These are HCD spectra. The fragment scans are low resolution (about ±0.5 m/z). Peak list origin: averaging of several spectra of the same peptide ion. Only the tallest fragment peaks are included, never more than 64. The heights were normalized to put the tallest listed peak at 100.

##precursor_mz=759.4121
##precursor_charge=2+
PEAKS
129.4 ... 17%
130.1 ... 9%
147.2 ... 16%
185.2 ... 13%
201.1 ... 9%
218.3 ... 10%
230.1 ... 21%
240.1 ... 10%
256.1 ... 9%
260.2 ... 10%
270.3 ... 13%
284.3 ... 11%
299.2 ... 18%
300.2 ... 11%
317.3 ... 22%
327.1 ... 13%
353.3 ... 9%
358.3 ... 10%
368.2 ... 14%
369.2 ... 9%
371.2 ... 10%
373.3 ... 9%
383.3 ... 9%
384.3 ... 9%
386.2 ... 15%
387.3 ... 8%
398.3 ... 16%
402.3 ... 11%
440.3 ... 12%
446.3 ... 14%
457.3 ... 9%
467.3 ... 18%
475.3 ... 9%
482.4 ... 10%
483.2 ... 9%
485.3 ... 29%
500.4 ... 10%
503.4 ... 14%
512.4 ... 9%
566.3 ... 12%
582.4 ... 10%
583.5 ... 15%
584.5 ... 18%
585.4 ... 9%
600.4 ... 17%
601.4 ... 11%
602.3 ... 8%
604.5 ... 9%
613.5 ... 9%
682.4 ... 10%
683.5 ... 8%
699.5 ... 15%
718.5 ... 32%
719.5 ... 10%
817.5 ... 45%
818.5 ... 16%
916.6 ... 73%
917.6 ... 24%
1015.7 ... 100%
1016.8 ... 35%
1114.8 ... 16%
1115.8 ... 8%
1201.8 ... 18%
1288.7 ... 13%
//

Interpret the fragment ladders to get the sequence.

The 2+ precursor ion, m/z 759.4121, has neutral mass 1516.810 Da.

Reading from the C-terminal end, the y series starts at water plus a proton (19.018):
y1 147.2: +128.2 = K/Q
y2 218.3: +71.1 = A
y3 317.3: +99.0 = V
y4 446.3: +129.0 = E
y6 604.5: +158.2 = possibly A + S, or G + T
y7 718.5: +114.0 = N
y8 817.5: +99.0 = V
y9 916.6: +99.1 = V
y10 1015.7: +99.1 = V
y11 1114.8: +99.1 = V
y12 1201.8: +87.0 = S
y13 1288.7: +86.9 = S
From the last y ion to the whole peptide (MH+): 229.1 = possibly D + N, or K/Q + T

b ions: N-terminus first, starting mass one proton (1.007):
b 230.1: +229.1 = possibly D + N, or K/Q + T
b 503.4: +273.3 = possibly S + W

Putting the steps together: {229.1}SSVVVVN{158.2}EVA(K/Q). This is not a full sequence.

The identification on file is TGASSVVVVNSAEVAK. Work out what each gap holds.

The gap of 229.1 is TGA, calculated 229.106.
The gap of 158.2 is SA, calculated 158.069.
Calculated mass 1516.810 Da; observed 1516.810 Da.

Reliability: 0.99
Peak assignments: 1015.7: y10 | 916.6: y9 | 817.5: y8 | 1016.8: y10 iso1 | 718.5: y7 | 485.3: b6-H2O | 917.6: y9 iso1 | 317.3: y3 | 230.1: b3 | 1201.8: y12 | 584.5: b7-H2O | 299.2: b4-H2O | 1114.8: y11 | 818.5: y8 iso1 | 147.2: y1 | 386.2: b5-H2O | 446.3: y4 | 503.4: b6 | 1288.7: y13 | 500.4: y5-NH3 | 719.5: y7 iso1 | 218.3: y2 | 604.5: y6 | 475.3: a6 | 585.4: b7-H2O iso1 | 1115.8: y11 iso1